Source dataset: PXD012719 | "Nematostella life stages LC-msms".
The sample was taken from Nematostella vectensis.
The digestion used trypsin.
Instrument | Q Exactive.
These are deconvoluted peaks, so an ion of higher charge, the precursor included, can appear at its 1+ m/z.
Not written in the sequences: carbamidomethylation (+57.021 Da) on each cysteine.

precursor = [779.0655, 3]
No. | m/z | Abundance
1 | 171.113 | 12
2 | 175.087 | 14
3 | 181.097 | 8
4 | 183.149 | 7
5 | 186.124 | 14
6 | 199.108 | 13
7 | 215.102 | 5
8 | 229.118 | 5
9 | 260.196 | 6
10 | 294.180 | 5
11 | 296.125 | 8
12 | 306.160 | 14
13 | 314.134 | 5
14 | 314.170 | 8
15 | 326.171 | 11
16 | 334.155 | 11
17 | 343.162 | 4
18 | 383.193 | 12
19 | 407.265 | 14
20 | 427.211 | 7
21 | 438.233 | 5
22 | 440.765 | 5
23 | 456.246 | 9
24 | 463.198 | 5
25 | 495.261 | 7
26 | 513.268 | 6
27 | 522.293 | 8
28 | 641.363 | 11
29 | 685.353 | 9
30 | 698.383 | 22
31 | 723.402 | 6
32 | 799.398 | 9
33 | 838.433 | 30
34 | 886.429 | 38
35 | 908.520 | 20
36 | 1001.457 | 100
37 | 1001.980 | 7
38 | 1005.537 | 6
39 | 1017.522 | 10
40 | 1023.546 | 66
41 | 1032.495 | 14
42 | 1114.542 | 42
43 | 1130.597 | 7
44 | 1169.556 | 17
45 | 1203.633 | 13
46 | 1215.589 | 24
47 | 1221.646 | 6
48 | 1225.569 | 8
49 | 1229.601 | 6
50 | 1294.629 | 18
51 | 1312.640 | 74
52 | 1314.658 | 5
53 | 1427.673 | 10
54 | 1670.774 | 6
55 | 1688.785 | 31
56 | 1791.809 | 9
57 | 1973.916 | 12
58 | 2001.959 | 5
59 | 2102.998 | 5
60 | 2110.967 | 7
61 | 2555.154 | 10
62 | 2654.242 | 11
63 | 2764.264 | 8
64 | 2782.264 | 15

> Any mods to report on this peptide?
No, nothing to report.

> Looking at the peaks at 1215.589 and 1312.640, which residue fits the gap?
The step is 97.051; proline (P) has residue mass 97.053 and matches it.

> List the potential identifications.
GKPTGSLGPIDPTIDSNYDFLK
Probability: 0.99

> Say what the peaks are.
260.196 is y2, 407.265 is y3, 522.293 is y4, 685.353 is y5, 799.398 is y6, 886.429 is y7, 1001.457 is y8, 1114.542 is y9, 1215.589 is y10, 1312.640 is y11, 1427.673 is y12, 186.124 is b2, 641.363 is b7, 698.383 is b8, 908.520 is b10, 1023.546 is b11, 1221.646 is b13, 1294.629 is y11-H2O, 1005.537 is b11-H2O, 1203.633 is b13-H2O, 171.113 is int(LG), 181.097 is int(PT-H2O), 199.108 is int(PT), 229.118 is int(ID), 296.125 is int(DPT-H2O), 314.134 is int(DPT), 326.171 is int(PID), 343.162 is int(PTGS), 383.193 is int(GPID), 456.246 is int(PTGSL), 513.268 is int(PTGSLG)

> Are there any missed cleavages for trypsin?
None were missed.